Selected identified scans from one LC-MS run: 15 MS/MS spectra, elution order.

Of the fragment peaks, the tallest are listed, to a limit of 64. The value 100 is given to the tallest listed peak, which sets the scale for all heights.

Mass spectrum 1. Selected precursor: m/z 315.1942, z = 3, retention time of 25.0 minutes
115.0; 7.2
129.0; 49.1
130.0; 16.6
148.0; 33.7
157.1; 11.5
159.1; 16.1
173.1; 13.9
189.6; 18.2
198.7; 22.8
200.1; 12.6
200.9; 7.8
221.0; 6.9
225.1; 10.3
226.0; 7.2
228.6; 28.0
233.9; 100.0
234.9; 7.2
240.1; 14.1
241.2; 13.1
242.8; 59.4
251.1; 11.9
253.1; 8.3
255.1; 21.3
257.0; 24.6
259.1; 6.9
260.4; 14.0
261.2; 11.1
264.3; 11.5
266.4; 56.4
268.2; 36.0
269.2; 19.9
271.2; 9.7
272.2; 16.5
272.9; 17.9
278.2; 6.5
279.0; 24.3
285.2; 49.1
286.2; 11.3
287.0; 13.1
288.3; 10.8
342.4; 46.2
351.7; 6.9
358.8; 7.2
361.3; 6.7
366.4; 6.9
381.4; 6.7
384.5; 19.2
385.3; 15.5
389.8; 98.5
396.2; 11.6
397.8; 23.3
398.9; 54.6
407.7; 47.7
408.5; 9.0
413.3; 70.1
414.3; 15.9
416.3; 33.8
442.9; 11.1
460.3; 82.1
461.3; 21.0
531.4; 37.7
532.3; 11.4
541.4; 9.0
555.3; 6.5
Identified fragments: y1 at 148.0; b4²⁺ at 242.8; y2 at 261.2; y5²⁺ at 266.4; b2-NH3 at 268.2; b5²⁺ at 278.2; b2 at 285.2; b6²⁺ at 342.4; b3-NH3 at 396.2; b7²⁺ at 398.9; b3 at 413.3; b3+i at 414.3; y4 at 460.3; y4+i at 461.3; y5 at 531.4; y5+i at 532.3; b5 at 555.3
Candidates:
- RQKAAKLE [confident, 99%]
Modifications: none; Formula: C40H74N14O12; Calculated mass: 942.5611 Da; Intensity explained: 41%; Bond coverage: 6 of 7

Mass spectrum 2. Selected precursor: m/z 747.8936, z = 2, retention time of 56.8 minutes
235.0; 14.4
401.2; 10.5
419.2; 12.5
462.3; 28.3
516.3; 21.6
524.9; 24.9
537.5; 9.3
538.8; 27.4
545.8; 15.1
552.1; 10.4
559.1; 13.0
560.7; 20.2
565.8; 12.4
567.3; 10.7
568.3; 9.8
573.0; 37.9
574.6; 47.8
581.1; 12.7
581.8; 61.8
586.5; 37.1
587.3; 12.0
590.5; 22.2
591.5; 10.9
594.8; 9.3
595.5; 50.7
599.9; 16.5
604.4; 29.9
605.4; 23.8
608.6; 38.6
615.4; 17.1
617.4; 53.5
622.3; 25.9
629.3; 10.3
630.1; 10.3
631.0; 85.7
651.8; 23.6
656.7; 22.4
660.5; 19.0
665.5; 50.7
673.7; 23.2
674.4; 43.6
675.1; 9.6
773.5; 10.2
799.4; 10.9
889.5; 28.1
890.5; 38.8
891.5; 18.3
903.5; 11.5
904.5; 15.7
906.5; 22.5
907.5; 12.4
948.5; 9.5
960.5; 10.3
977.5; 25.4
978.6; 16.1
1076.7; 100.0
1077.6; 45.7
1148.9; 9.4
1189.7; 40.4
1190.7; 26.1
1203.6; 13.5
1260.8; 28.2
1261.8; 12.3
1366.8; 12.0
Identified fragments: y2 at 235.0; y4 at 419.2; b4 at 462.3; b5 at 590.5; b5+i at 591.5; b11²⁺ at 595.5; b12²⁺ at 631.0; b13²⁺ at 674.4; b7-H2O at 773.5; b8-NH3 at 889.5; b8 at 906.5; b8+i at 907.5; b9-NH3 at 960.5; b9 at 977.5; b9+i at 978.6; b10 at 1076.7; b10+i at 1077.6; b11 at 1189.7; b11+i at 1190.7; y12 at 1203.6; b12 at 1260.8; b12+i at 1261.8; y13 at 1366.8
Candidates:
- KYGLKSNDAVLASE [confident, 99%]
Modifications: none; Formula: C65H107N17O23; Calculated mass: 1493.7726 Da; Intensity explained: 43%; Bond coverage: 10 of 13

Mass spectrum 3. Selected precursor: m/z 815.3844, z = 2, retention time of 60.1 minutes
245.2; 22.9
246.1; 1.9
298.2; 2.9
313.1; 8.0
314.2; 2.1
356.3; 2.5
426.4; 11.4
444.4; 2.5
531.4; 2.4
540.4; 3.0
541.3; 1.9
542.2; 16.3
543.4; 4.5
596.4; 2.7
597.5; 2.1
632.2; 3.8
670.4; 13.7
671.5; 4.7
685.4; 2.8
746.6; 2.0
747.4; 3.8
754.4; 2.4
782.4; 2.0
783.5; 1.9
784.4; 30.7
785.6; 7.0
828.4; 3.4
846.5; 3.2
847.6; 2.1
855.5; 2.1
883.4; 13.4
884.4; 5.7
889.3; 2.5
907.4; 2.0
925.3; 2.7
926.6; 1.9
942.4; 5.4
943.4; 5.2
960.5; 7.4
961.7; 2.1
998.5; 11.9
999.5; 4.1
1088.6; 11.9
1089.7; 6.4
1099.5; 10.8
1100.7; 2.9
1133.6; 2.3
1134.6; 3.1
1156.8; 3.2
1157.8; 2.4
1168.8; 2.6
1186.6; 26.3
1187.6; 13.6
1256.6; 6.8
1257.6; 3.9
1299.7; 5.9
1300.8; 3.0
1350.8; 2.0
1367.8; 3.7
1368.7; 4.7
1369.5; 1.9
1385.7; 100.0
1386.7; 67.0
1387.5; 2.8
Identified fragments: y2 at 245.2; b3-H2O at 313.1; b4-H2O at 426.4; y5 at 542.2; y5+i at 543.4; b6 at 632.2; y6 at 670.4; y6+i at 671.5; b7 at 747.4; y7 at 784.4; b8-H2O at 828.4; b8 at 846.5; b8+i at 847.6; y8 at 883.4; y8+i at 884.4; b9-H2O at 942.4; b9 at 960.5; b9+i at 961.7; y9 at 998.5; y9+i at 999.5; b10 at 1088.6; b10+i at 1089.7; y10 at 1099.5; y10+i at 1100.7; y11 at 1186.6; y11+i at 1187.6; b12 at 1256.6; b12+i at 1257.6; y12 at 1299.7; y12+i at 1300.8; b13-H2O at 1367.8; b13-NH3 at 1368.7; b13-NH3+i at 1369.5; b13 at 1385.7; b13+i at 1386.7
Candidates:
- NDTISTDVNKPAEPE [confident, 99%]
Modifications: none; Formula: C67H108N18O29; Calculated mass: 1628.7530 Da; Intensity explained: 85%; Bond coverage: 10 of 14

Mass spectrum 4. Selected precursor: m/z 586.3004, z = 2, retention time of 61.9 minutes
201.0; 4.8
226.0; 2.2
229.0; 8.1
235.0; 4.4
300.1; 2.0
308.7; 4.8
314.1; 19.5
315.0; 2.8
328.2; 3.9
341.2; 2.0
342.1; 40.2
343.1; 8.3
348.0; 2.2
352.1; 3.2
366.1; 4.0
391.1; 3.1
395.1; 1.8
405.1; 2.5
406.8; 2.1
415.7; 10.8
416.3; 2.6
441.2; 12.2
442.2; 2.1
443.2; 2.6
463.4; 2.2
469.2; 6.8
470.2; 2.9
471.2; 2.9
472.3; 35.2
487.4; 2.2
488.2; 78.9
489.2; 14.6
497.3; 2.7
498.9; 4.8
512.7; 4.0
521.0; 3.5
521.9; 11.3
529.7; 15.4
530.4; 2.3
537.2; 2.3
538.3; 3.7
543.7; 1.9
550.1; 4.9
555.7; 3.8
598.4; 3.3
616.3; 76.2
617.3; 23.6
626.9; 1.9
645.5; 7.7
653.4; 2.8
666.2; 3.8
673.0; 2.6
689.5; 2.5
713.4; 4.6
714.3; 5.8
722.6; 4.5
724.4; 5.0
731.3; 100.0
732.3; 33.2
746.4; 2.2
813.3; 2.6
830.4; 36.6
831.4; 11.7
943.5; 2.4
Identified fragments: a2 at 201.0; b2 at 229.0; y2 at 235.0; a3 at 314.1; b3 at 342.1; y6²⁺ at 366.1; y3 at 391.1; y7²⁺ at 415.7; b4 at 441.2; b4+i at 442.2; y4-NH3 at 471.2; y8²⁺ at 472.3; y4 at 488.2; y4+i at 489.2; y9²⁺ at 529.7; y5-H2O at 598.4; y5 at 616.3; y5+i at 617.3; b6-H2O at 666.2; y6-H2O at 713.4; y6-NH3 at 714.3; y6 at 731.3; y6+i at 732.3; y7-NH3 at 813.3; y7 at 830.4; y7+i at 831.4; y8 at 943.5
Candidates:
- [+42.0106]-ADLVDKPRSE [confident, 99%]
Modifications: acetylation on the N-terminus; Formula: C49H82N14O19; Calculated mass: 1170.5881 Da; Intensity explained: 81%; Bond coverage: 8 of 9

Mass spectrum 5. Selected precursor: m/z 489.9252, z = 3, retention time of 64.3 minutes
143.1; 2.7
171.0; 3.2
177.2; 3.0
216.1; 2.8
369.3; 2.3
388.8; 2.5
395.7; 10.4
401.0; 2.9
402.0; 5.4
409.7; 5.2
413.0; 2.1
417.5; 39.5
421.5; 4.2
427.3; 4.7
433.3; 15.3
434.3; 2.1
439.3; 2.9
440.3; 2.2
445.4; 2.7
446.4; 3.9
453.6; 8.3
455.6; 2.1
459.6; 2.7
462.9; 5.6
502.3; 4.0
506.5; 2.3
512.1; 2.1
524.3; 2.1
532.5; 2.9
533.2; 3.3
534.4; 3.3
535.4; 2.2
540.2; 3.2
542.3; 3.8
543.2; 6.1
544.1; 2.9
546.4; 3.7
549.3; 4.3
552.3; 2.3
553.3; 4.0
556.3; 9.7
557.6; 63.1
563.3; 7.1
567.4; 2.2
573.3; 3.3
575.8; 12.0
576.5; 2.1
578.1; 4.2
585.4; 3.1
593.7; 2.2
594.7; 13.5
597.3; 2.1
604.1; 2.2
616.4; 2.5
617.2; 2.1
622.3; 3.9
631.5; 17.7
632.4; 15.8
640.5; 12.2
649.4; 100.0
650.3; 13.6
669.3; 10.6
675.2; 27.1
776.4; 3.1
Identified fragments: b2 at 171.0; y11³⁺ at 433.3; y5 at 563.3; y10²⁺ at 575.8; y11-H2O²⁺ at 640.5; y11²⁺ at 649.4
Candidates:
- AVFARC[+57.0215]LSSLKSE [confident, 99%]
Modifications: carbamidomethylation on C6; Formula: C63H106N18O20S; Calculated mass: 1466.7551 Da; Intensity explained: 28%; Bond coverage: 3 of 12

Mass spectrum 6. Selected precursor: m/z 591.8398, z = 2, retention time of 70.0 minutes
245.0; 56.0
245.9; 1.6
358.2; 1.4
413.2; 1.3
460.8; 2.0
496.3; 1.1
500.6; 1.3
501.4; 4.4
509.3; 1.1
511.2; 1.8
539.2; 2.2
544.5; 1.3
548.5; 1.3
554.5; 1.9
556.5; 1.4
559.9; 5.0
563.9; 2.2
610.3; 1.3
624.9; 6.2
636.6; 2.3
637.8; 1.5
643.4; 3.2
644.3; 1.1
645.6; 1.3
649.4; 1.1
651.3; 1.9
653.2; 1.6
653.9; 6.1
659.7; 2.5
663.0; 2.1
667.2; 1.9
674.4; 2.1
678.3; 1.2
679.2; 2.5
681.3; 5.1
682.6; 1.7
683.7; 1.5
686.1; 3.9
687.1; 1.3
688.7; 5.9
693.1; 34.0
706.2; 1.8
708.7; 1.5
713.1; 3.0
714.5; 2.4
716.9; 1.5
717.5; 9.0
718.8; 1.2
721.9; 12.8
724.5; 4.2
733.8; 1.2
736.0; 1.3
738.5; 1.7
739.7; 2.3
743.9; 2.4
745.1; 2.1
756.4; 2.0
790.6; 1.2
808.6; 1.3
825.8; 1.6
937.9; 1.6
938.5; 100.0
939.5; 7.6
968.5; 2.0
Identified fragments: y2 at 245.0; b7 at 724.5; b9 at 938.5; b9+i at 939.5
Candidates:
- TIAKPNVTIPE [confident, 99%]
Modifications: none; Formula: C53H91N13O17; Calculated mass: 1181.6656 Da; Intensity explained: 48%; Bond coverage: 2 of 10

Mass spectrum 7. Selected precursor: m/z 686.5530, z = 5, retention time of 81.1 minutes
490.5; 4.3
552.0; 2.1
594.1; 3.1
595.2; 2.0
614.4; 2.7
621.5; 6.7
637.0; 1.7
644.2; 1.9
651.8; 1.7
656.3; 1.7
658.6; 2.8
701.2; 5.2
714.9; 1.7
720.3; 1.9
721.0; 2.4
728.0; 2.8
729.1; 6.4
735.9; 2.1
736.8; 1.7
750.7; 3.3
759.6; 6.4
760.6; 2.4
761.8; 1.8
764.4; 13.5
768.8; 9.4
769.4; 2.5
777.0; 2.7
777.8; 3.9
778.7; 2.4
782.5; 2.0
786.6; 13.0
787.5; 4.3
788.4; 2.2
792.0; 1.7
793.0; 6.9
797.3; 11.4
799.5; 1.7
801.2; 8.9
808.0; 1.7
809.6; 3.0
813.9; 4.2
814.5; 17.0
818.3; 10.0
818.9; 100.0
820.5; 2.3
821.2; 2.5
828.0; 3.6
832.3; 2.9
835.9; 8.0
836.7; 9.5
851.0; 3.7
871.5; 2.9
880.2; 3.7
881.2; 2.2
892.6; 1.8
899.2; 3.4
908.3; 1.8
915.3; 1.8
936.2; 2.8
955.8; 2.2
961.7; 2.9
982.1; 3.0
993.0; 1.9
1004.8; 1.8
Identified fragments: y13²⁺ at 786.6; b15-H2O²⁺ at 814.5; y14²⁺ at 835.9
Candidates:
- SASIQSLIKKC[+57.0215]KTLSIVDNTFDSDKC[+57.0215]VKNE [fairly confident, 90%]
Modifications: carbamidomethylation on C11 and carbamidomethylation on C26; Formula: C145H246N40O51S2; Calculated mass: 3427.7327 Da; Intensity explained: 11%; Bond coverage: 2 of 29

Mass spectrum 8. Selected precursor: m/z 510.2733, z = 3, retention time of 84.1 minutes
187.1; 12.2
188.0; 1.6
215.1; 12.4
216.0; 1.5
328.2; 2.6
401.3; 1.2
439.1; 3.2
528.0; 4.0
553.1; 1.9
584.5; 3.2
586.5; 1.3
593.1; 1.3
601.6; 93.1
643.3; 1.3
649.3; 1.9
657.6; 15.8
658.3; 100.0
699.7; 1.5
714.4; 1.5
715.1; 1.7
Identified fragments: a2 at 187.1; b2 at 215.1; b3 at 328.2; y9²⁺ at 601.6; y10²⁺ at 658.3
Candidates:
- TLIPFQKDFYKE [confident, 99%]
Modifications: none; Formula: C74H109N15O20; Calculated mass: 1527.7973 Da; Intensity explained: 84%; Bond coverage: 2 of 11

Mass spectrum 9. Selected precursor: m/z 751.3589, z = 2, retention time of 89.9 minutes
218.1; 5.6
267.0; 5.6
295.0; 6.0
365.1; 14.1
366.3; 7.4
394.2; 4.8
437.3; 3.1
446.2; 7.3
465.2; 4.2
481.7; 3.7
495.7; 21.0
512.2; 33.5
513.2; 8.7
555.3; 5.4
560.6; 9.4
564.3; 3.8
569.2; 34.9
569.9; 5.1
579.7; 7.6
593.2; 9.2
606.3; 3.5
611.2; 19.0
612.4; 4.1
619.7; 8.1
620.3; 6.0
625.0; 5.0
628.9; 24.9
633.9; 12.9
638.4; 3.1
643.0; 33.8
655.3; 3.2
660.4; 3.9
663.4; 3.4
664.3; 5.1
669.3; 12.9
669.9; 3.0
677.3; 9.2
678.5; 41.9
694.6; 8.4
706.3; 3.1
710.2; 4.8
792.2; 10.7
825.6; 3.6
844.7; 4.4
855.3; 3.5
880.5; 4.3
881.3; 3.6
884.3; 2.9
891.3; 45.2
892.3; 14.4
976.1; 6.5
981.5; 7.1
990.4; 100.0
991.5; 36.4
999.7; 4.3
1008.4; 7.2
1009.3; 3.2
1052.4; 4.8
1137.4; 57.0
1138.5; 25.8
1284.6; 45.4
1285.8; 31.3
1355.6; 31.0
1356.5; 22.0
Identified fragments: y2 at 218.1; y3 at 365.1; b10²⁺ at 495.7; y4 at 512.2; y4+i at 513.2; b11²⁺ at 569.2; y5-H2O at 593.2; b6 at 606.3; y5 at 611.2; y5+i at 612.4; b12-H2O²⁺ at 633.9; b12²⁺ at 643.0; b13-H2O²⁺ at 669.3; b7 at 677.3; b13²⁺ at 678.5; y6 at 710.2; b8 at 792.2; b9 at 891.3; b9+i at 892.3; b10 at 990.4; b10+i at 991.5; y10-H2O at 1052.4; b11 at 1137.4; b11+i at 1138.5; b12 at 1284.6; b13 at 1355.6; b13+i at 1356.5
Candidates:
- RGSMSSADVVFFAQ [confident, 99%]
Modifications: none; Formula: C65H100N18O21S; Calculated mass: 1500.7031 Da; Intensity explained: 74%; Bond coverage: 8 of 13

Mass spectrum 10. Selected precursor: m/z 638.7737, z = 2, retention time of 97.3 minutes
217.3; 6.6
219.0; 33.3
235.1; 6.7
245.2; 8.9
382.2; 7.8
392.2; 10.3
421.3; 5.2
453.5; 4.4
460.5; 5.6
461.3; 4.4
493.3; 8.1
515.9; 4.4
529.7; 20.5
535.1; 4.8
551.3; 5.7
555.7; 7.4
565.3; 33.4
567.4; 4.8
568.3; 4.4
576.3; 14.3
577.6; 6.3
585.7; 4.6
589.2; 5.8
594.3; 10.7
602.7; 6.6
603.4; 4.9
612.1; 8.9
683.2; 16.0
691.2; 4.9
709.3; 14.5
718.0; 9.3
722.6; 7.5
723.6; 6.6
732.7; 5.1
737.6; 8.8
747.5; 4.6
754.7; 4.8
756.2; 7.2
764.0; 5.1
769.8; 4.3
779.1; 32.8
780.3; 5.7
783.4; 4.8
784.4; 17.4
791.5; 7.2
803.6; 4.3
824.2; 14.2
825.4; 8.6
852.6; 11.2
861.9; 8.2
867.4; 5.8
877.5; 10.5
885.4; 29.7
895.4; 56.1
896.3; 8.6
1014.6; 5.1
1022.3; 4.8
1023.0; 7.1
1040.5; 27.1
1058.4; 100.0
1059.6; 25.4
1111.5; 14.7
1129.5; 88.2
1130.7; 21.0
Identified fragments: a2 at 217.3; y2 at 219.0; b2 at 245.2; y3 at 382.2; b3 at 392.2; b4 at 493.3; b5-H2O at 576.3; b5 at 594.3; y6 at 683.2; b6 at 709.3; y7 at 784.4; y8 at 885.4; b8 at 895.4; b8+i at 896.3; b9-H2O at 1040.5; b9 at 1058.4; b9+i at 1059.6; b10-H2O at 1111.5; b10 at 1129.5
Candidates:
- MIFTTDDAYAE [confident, 99%]
Modifications: none; Formula: C56H81N11O21S; Calculated mass: 1275.5329 Da; Intensity explained: 57%; Bond coverage: 8 of 10

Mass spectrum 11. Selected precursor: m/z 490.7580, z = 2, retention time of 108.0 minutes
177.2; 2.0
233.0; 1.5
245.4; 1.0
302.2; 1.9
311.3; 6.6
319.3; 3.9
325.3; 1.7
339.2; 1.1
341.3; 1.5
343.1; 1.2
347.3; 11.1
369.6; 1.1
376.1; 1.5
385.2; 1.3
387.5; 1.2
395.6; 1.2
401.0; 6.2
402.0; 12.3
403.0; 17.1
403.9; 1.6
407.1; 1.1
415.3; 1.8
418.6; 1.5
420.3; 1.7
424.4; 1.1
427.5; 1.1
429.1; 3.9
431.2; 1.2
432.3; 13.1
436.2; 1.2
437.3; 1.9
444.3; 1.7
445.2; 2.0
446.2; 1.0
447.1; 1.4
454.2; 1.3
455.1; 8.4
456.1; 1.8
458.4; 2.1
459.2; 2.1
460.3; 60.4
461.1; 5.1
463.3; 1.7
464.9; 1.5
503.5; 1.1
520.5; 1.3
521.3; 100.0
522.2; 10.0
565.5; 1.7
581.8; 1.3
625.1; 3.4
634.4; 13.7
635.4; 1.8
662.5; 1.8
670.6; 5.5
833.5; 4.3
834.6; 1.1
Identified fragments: y2 at 311.3; a4 at 319.3; b4 at 347.3; a5 at 432.3; b5 at 460.3; b5+i at 461.1; y4 at 521.3; y4+i at 522.2; y5 at 634.4; y5+i at 635.4; b7 at 670.6; b8 at 833.5
Candidates:
- GAAFIPIYE [confident, 99%]
Modifications: none; Formula: C48H69N9O13; Calculated mass: 979.5015 Da; Intensity explained: 68%; Bond coverage: 4 of 8

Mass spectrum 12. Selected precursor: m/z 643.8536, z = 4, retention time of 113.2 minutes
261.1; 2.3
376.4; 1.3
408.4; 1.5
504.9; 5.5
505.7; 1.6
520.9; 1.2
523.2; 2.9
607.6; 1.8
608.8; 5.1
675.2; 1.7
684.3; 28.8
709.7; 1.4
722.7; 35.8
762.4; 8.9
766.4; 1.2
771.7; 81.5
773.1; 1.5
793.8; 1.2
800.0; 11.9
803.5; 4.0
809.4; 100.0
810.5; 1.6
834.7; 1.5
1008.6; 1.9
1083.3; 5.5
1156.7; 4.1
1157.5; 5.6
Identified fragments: y2 at 261.1; b9²⁺ at 504.9; y4 at 523.2; b16³⁺ at 608.8; b18³⁺ at 684.3; b19³⁺ at 722.7; b20³⁺ at 771.7; b21³⁺ at 809.4; b9 at 1008.6; b19²⁺ at 1083.3; b20²⁺ at 1156.7
Candidates:
- IGIKNHFVVPGDYNLRLLDFLE [fairly confident, 90%]
Modifications: none; Formula: C121H186N30O32; Calculated mass: 2571.3849 Da; Intensity explained: 85%; Bond coverage: 6 of 21

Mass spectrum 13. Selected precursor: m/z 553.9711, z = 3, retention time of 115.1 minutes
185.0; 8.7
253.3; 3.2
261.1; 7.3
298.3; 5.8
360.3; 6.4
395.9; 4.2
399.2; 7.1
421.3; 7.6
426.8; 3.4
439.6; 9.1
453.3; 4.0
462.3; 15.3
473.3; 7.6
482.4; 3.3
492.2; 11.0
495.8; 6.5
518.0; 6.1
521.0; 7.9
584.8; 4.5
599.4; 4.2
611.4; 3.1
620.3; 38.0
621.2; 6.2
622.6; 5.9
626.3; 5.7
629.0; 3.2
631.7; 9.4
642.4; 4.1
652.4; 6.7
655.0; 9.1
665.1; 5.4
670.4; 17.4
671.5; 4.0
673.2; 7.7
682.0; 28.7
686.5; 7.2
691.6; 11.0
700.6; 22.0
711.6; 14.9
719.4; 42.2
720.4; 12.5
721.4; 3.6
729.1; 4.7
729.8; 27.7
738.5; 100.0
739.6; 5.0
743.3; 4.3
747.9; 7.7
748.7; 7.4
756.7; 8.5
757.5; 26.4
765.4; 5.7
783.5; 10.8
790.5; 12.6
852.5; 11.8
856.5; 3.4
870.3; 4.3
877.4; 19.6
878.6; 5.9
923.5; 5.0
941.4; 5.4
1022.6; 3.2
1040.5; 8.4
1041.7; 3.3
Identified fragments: b2 at 185.0; y2 at 261.1; b3 at 298.3; y6²⁺ at 360.3; b4 at 399.2; y8²⁺ at 439.6; b10-H2O²⁺ at 462.3; y4 at 492.2; y9²⁺ at 495.8; b11²⁺ at 521.0; b12²⁺ at 584.8; y5 or b13²⁺ at 620.3; y12²⁺ at 631.7; a7 at 642.4; b7-H2O at 652.4; b7 at 670.4; b7+i at 671.5; y13²⁺ at 682.0; b14-H2O²⁺ at 691.6; b14²⁺ at 700.6; y6 at 719.4; y6+i at 720.4; y14-NH3²⁺ or y14-H2O²⁺ at 729.8; y14²⁺ at 738.5; b8-H2O at 765.4; b8 at 783.5; y7 at 790.5; b9-H2O at 852.5; y8 at 877.4; y8+i at 878.6; b10-H2O at 923.5; b10 at 941.4; b11 at 1040.5
Candidates:
- ALLTGDVLSAVKAC[+57.0215]LE [confident, 99%]
Modifications: carbamidomethylation on C14; Formula: C72H126N18O24S; Calculated mass: 1658.8913 Da; Intensity explained: 72%; Bond coverage: 10 of 15

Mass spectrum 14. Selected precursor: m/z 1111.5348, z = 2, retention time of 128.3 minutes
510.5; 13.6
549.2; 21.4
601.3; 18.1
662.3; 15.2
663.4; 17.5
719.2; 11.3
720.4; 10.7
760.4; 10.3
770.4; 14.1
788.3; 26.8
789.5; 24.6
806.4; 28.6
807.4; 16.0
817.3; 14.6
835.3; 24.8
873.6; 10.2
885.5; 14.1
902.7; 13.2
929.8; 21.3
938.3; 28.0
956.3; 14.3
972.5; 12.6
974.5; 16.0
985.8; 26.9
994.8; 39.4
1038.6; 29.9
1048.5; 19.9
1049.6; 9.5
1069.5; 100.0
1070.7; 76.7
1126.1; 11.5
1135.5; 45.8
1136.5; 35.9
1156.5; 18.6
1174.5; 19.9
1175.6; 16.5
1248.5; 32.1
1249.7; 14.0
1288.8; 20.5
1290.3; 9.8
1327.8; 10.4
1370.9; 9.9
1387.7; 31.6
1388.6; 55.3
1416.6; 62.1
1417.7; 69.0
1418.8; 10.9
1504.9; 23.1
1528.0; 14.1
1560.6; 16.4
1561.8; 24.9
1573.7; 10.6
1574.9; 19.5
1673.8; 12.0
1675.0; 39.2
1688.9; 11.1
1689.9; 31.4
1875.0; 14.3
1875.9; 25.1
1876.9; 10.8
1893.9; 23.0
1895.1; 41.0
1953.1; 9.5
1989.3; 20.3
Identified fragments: b6 at 549.2; b7 at 662.3; b8 at 719.2; b9-H2O at 788.3; b9 at 806.4; b9+i at 807.4; y7-H2O at 817.3; y7 at 835.3; b10-H2O at 885.5; b11 at 974.5; y9 at 1048.5; y9+i at 1049.6; b12-H2O at 1069.5; b12-H2O+i at 1070.7; y10 at 1135.5; y10+i at 1136.5; b13-H2O at 1156.5; b13 at 1174.5; b13+i at 1175.6; y11 at 1248.5; y11+i at 1249.7; b15 at 1387.7; y13 at 1416.6; y13+i at 1417.7; y15 at 1560.6; b17 at 1573.7; y16 at 1673.8; b18 at 1688.9; y18-H2O at 1875.9; y18-H2O+i at 1876.9; y18 at 1893.9
Candidates:
- SGAIGYLGSPAISNVGEDWLSE [confident, 99%]
Modifications: none; Formula: C98H148N24O35; Calculated mass: 2221.0539 Da; Intensity explained: 56%; Bond coverage: 11 of 21

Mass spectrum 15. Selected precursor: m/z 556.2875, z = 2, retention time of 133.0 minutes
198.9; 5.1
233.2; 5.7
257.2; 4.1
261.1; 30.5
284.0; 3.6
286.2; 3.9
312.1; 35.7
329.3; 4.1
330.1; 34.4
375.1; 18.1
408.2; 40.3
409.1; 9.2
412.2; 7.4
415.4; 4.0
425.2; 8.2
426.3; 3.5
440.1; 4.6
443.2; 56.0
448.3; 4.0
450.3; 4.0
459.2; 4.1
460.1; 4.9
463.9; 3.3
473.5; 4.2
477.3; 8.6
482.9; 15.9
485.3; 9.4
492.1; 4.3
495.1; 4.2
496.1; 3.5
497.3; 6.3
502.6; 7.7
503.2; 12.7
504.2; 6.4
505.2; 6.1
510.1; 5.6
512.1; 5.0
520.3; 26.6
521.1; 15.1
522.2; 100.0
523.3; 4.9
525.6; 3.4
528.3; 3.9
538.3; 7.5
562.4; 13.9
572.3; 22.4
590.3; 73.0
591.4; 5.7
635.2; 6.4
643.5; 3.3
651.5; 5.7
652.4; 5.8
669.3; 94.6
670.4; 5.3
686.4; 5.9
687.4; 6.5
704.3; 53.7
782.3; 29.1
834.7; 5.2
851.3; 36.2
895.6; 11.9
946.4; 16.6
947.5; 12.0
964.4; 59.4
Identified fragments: b2-H2O at 198.9; y2 at 261.1; b3-H2O at 312.1; b3 at 330.1; y3 at 408.2; y3+i at 409.1; b4-H2O at 425.2; b4 at 443.2; y4 at 522.2; y4+i at 523.3; b5-H2O at 572.3; b5 at 590.3; b5+i at 591.4; y5 at 669.3; y5+i at 670.4; b6-H2O at 686.4; b6-NH3 at 687.4; b6 at 704.3; y6 at 782.3; b7 at 851.3; y7 at 895.6; b8-H2O at 946.4; b8-H2O+i at 947.5; b8 at 964.4
Candidates:
- DTIIFNFLE [confident, 99%]
Modifications: none; Formula: C53H78N10O16; Calculated mass: 1110.5597 Da; Intensity explained: 73%; Bond coverage: 7 of 8

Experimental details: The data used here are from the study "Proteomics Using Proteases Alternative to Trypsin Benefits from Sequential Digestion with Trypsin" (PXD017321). Sampled organism(s): Schizosaccharomyces pombe OY26. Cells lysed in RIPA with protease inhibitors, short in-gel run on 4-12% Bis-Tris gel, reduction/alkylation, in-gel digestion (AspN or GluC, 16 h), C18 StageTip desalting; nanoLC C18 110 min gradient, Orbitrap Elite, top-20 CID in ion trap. Sample conditions: strain: oy26; material: whole cell lysate; extract: in-gel digest with GluC. For digestion, Glu-C was used. Note that the data were acquired on LTQ Orbitrap Elite with CID fragmentation. The fragment scans are low resolution (about ±0.5 m/z).